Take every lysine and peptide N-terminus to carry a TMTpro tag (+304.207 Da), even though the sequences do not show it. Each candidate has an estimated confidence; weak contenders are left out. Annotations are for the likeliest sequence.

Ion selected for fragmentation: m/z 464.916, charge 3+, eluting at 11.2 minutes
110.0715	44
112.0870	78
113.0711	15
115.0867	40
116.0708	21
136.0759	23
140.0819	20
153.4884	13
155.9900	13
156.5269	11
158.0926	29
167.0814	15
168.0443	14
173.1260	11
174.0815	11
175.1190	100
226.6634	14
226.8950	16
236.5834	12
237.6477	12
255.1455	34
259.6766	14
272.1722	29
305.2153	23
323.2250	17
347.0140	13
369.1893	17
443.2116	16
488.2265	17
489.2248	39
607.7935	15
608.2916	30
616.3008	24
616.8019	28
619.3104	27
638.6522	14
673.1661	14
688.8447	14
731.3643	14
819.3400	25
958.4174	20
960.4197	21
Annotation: immonium R-NH3 = 112.09, y1-NH3 = 158.09, y1 = 175.12, y2-NH3 = 255.15, y2 = 272.17, whole tag = 305.22, y10^2 = 488.23, y5 = 489.22, y9 = 819.34, y10-NH3 = 958.42
Putative peptide: IRGGSEGGCPR
Conf.: near certain
Mods: only the fixed ones; Elemental formula: C50[13C]7H98N18[15N]2O18S; Intensity explained: 40%; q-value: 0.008; Protein: Stromal cell-derived factor 2-like protein 1 (SDF2L1, Q9HCN8); Protein positions: 84-94; Organism: Homo sapiens

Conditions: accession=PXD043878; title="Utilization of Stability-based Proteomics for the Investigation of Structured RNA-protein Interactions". This one is from Homo sapiens. Experimental condition: strain: LNCaP; material: nuclear lysate. Digestion protease: trypsin. Tandem mass spectra were obtained on Orbitrap Exploris 480 by means of HCD fragmentation.